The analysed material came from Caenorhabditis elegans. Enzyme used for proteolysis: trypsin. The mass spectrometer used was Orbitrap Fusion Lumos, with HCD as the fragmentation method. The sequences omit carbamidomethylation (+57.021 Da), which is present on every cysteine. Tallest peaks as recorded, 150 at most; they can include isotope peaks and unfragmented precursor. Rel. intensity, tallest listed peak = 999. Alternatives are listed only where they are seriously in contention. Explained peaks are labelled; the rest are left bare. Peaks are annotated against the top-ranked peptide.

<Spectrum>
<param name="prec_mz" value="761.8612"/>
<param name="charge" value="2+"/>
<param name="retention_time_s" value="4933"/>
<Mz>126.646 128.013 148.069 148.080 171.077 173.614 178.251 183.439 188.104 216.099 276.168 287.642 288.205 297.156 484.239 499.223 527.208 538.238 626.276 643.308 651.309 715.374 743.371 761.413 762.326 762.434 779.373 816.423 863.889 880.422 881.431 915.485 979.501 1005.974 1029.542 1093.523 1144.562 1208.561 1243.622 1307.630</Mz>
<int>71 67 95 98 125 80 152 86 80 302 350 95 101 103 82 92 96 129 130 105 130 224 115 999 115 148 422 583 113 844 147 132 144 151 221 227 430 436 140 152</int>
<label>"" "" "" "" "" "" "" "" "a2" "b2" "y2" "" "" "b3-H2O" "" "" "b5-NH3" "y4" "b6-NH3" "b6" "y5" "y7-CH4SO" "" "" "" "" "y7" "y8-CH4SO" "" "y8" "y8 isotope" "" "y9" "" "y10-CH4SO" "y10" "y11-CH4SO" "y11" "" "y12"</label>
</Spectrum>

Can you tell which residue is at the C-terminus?
It is arginine (R).

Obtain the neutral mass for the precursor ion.
Subtract 1.00728 from the m/z and multiply the result by 2: 1521.708 Da.

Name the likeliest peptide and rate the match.
1) NTVDNVTGAIM[Oxidation]DTR (99%)

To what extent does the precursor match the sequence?
That is an error of -1.0 ppm, since the calculated m/z is 761.8619.

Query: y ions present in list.
y2, y4, y5, y7, y8, y9, y10, y11 and y12.

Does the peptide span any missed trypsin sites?
Missed sites: 0.